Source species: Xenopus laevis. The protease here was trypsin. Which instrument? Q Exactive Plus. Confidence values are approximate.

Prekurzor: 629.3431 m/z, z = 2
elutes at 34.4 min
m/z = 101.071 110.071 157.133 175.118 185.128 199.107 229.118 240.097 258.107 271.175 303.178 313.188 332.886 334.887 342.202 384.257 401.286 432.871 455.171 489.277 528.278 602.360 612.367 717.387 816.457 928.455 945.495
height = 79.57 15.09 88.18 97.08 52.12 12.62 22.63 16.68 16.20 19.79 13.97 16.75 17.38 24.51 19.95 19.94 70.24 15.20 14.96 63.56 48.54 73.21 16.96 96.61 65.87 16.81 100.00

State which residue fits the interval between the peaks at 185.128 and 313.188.
The separation is 128.060, consistent with glutamine (Q) at residue mass 128.059.

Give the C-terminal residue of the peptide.
R (arginine).

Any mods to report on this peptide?
None to report.

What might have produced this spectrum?
ALQEVDLSVQR
Conf.: high, 99%

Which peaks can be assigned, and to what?
* 175.118 = y1
* 303.178 = y2
* 489.277 = y4
* 602.360 = y5
* 717.387 = y6
* 816.457 = y7
* 945.495 = y8
* 185.128 = b2
* 313.188 = b3
* 528.278 = y9-H2O 2+
* 157.133 = a2
* 229.118 = int. EV
* 240.097 = int. QE-H2O
* 258.107 = int. QE
* 101.071 = imm. Q

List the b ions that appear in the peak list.
b2 and b3.

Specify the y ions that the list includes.
y1, y2, y4, y5, y6, y7 and y8.